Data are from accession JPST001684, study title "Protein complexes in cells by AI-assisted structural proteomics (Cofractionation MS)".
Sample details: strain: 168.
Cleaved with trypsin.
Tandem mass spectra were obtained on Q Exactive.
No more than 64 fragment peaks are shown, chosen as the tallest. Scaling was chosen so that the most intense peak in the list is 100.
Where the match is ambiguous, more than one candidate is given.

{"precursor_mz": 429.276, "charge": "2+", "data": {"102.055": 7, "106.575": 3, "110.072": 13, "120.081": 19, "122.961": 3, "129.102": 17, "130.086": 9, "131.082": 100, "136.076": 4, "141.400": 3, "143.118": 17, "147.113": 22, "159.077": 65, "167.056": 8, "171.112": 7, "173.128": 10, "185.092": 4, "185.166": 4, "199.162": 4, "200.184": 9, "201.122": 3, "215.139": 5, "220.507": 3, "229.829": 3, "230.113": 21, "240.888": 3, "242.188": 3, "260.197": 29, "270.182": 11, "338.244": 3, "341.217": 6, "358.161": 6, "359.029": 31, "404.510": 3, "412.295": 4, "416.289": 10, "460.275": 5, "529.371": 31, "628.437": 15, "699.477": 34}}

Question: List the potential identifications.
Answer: SAAVLGVLK - 99%

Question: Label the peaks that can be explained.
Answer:
129.102  y1-H2O
130.086  y1-NH3
131.082  a2
143.118  internal AV-CO
147.113  y1
159.077  b2
171.112  internal AV
230.113  b3
242.188  y2-H2O
260.197  y2
270.182  internal VLG
341.217  internal AVLG
416.289  y4
529.371  y5
628.437  y6
699.477  y7

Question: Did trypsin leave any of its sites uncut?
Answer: None were missed.

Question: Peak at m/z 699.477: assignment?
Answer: The peak at m/z 699.477 is y7: the last 7 residues (AVLGVLK), charge 1+.